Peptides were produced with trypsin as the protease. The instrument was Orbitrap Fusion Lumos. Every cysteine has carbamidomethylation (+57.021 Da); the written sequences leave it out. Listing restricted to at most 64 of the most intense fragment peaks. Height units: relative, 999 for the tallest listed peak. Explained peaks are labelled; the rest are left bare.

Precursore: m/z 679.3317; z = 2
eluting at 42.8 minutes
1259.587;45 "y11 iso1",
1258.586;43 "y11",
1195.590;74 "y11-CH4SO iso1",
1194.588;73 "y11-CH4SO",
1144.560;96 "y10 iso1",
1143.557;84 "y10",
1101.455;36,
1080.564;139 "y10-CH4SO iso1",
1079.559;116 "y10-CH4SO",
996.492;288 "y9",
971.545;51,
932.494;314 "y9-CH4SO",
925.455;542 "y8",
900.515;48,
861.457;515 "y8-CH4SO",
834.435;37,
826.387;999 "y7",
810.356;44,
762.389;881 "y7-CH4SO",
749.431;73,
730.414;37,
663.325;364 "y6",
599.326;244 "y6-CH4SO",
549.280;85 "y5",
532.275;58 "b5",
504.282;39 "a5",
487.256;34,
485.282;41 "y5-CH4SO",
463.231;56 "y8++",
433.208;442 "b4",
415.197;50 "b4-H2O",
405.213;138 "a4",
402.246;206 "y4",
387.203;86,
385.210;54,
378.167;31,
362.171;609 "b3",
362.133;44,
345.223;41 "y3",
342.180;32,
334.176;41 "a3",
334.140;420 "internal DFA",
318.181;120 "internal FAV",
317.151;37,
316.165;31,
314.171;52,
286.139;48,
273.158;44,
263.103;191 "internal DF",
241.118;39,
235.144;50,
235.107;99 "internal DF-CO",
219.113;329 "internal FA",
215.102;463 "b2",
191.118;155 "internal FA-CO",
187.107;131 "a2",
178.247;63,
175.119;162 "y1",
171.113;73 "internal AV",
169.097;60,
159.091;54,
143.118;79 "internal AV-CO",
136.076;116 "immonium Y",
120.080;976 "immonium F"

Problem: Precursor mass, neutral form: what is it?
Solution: The neutral mass is 1356.649 Da, from (m/z − 1.00728) × 2.

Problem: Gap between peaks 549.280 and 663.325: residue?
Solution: A residue mass of 114.043, that of asparagine (N), matches the observed gap of 114.045.

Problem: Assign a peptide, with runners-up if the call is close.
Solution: VDFAVYNM(ox)GGIR
Est. probability: 99%